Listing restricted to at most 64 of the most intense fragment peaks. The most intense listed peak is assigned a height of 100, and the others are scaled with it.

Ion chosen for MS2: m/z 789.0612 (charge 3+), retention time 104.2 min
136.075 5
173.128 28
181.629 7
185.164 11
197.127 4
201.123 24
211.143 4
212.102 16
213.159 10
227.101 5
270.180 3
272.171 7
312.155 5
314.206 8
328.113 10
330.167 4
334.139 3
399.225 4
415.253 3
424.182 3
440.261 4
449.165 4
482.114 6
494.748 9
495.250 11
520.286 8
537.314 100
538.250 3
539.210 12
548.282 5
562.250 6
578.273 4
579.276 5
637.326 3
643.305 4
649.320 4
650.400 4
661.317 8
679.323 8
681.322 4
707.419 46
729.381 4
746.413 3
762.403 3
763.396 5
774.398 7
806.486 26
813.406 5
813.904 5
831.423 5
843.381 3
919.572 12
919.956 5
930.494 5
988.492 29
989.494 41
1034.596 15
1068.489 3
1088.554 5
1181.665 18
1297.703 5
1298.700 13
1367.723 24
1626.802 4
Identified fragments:
mz,ion
136.08,imm. Y
173.13,a2
201.12,b2
314.21,b3
415.25,b4
424.18,y3-NH3
494.75,y8++
578.27,y4
649.32,y5
762.40,y6
988.49,y8
1068.49,b10
1297.70,y11
Likeliest peptide: SLLTDPNPDDPLVPEIAHMYK
Match confidence: 90%
Mods: none
Calculated mass: 2364.1671 Da
Precursor mass error: -2.3 ppm
Cleavages seen: 8 of 20
Specificity: one end was not made by the enzyme

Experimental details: Biological source: Arabidopsis thaliana. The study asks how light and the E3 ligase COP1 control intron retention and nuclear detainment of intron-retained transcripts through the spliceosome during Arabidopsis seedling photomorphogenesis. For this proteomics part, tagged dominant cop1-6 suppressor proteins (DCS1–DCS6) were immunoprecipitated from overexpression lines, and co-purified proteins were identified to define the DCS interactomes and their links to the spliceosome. Experimental condition: genotype: DCS2 overexpression (YFP tag); treatment: immunoprecipitation bait DCS2 (YFP tag). enzyme=trypsin. MS/MS on Orbitrap Fusion, fragmentation by HCD.